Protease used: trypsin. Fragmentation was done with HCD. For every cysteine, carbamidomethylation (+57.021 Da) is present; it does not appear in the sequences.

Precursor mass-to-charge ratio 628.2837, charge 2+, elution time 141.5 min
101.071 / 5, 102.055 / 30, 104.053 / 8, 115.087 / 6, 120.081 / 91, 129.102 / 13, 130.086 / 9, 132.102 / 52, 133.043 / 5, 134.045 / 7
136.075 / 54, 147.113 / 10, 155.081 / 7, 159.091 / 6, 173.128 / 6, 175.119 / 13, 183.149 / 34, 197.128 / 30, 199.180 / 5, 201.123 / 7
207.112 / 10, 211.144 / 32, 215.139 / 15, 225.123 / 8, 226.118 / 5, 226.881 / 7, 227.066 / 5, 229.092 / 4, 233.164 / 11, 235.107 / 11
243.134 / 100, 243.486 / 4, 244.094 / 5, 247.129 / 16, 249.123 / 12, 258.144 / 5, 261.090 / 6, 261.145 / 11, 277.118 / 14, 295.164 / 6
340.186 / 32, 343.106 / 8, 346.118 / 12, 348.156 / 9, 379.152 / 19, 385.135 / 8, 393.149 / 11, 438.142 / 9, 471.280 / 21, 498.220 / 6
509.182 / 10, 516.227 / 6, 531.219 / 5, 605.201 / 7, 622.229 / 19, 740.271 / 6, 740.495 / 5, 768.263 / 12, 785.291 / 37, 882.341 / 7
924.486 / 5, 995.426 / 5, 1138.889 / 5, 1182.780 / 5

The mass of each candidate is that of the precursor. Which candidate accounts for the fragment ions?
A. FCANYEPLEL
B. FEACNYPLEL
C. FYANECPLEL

It is B, FEACNYPLEL.

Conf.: 0.99
Fragment matches: 132.102 -> y1, 261.145 -> y2, 471.280 -> y4, 277.118 -> b2, 348.156 -> b3, 622.229 -> b5, 785.291 -> b6, 882.341 -> b7, 995.426 -> b8, 243.134 -> y2-H2O, 605.201 -> b5-NH3, 768.263 -> b6-NH3, 249.123 -> a2, 183.149 -> internal PL-CO, 211.144 -> internal PL, 340.186 -> internal PLE, 346.118 -> internal ACN, 438.142 -> internal CNY, 509.182 -> internal ACNY, 102.055 -> Imm-E, 120.081 -> Imm-F, 133.043 -> Imm-C(cam), 136.075 -> Imm-Y